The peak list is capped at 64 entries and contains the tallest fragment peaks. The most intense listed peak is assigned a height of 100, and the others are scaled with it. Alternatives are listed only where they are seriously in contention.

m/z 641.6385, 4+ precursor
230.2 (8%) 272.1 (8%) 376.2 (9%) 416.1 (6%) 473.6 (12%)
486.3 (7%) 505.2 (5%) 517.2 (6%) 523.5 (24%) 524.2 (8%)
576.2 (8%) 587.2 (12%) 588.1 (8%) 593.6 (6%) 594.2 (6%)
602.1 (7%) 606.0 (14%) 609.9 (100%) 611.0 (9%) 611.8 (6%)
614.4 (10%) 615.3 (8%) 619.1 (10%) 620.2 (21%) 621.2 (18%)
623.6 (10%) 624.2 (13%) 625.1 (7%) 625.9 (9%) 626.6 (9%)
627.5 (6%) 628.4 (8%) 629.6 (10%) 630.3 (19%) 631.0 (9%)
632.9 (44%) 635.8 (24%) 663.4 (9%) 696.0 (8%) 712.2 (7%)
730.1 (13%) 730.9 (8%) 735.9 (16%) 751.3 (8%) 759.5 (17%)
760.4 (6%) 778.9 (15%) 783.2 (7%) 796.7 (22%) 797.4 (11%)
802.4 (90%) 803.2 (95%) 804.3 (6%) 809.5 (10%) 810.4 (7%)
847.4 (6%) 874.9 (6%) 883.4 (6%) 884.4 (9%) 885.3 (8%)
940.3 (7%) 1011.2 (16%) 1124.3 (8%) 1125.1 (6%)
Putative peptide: (+229.16)-ETK(+229.16)EVQTNELK(+229.16)AEK(+229.16), 98%
Modifications: a TMT 6/10/11-plex tag on the N-terminus, a TMT 6/10/11-plex tag on K3, a TMT 6/10/11-plex tag on K11 and a TMT 6/10/11-plex tag on K14; Precursor mass error: +8.1 ppm; Explained intensity: 10%; Backbone bonds with an ion: 8 of 13; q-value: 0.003; Source protein: Band 4.1-like protein 2 (EPB41L2, O43491); Residues: 193-206; Measured neutral mass: 2562.525 Da; Residues whose order the peaks leave open: T2-E4, T7-E9, L10-K11
Assignments: 376.2 is y1; 505.2 is y2; 576.2 is y3; 696.0 is y8²⁺; 809.5 is y10²⁺; 735.9 is y13³⁺; 523.5 is b5²⁺; 759.5 is b9²⁺

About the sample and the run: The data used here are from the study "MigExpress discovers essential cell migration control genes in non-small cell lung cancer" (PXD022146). Derived from Homo sapiens. Recorded for this sample: material: cultured cells (cell lysate); medium: RPMI with 10% FBS. The proteins had been digested by trypsin. Fragmentation: CID; instrument: Orbitrap Fusion Lumos. Low-resolution MS/MS; allow 0.5 m/z on fragment masses.